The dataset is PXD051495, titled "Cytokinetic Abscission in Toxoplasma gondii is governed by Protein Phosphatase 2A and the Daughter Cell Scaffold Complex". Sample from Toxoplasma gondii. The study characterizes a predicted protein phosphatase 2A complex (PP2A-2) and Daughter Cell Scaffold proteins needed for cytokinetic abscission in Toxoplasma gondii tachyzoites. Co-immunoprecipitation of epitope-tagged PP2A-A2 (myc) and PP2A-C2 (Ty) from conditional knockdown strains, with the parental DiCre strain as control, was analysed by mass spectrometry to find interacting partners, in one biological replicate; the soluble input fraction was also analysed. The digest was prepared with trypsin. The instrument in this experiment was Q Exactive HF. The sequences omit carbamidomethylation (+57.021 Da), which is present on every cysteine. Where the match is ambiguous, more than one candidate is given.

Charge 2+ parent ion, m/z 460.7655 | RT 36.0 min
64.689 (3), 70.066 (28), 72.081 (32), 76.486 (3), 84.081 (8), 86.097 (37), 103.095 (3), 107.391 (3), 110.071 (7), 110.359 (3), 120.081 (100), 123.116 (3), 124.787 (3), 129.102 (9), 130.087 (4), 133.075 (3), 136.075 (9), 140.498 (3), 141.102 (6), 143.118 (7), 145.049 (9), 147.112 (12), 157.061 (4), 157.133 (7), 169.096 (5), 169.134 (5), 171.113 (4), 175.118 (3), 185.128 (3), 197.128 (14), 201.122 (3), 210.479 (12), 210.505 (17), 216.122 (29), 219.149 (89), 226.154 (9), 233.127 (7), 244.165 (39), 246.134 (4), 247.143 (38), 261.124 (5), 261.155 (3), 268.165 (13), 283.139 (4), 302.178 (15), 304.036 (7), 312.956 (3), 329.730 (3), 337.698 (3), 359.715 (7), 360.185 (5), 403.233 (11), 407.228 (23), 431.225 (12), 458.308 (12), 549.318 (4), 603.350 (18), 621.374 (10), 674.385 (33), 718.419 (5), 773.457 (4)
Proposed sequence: FVAPVYPK [99%]
Mods: none
Calculated monoisotopic mass: 919.5167 Da
Precursor mass error: -0.3 ppm
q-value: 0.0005
Protein: cAMP-dependent protein kinase regulatory subunit (TGME49_242070, A0A125YLM6)
Taxon: Toxoplasma gondii
Precursor neutral mass: 919.516 Da
Residues the ladder does not order: P4-V5
Peak labels:
64.689 3 n/a
70.066 28 P immonium
72.081 32 V immonium
76.486 3 n/a
84.081 8 K-NH3 immonium
86.097 37 n/a
103.095 3 n/a
107.391 3 n/a
110.071 7 n/a
110.359 3 n/a
120.081 100 F immonium
123.116 3 n/a
124.787 3 n/a
129.102 9 y1-H2O
130.087 4 y1-NH3
133.075 3 n/a
136.075 9 Y immonium
140.498 3 n/a
141.102 6 internal-AP-CO
143.118 7 internal-VA-CO
145.049 9 n/a
147.112 12 y1
157.061 4 n/a
157.133 7 n/a
169.096 5 internal-AP
169.134 5 internal-PV-CO
171.113 4 internal-VA
175.118 3 n/a
185.128 3 n/a
197.128 14 internal-PV
201.122 3 n/a
210.479 12 n/a
210.505 17 n/a
216.122 29 n/a
219.149 89 a2
226.154 9 y2-H2O
233.127 7 internal-YP-CO
244.165 39 y2
246.134 4 n/a
247.143 38 b2
261.124 5 internal-YP
261.155 3 n/a
268.165 13 internal-VAP
283.139 4 n/a
302.178 15 y5 2+
304.036 7 n/a
312.956 3 n/a
329.730 3 n/a
337.698 3 y6 2+
359.715 7 n/a
360.185 5 n/a
403.233 11 n/a
407.228 23 y3
431.225 12 internal-APVY
458.308 12 n/a
549.318 4 n/a
603.350 18 y5
621.374 10 n/a
674.385 33 y6
718.419 5 n/a
773.457 4 y7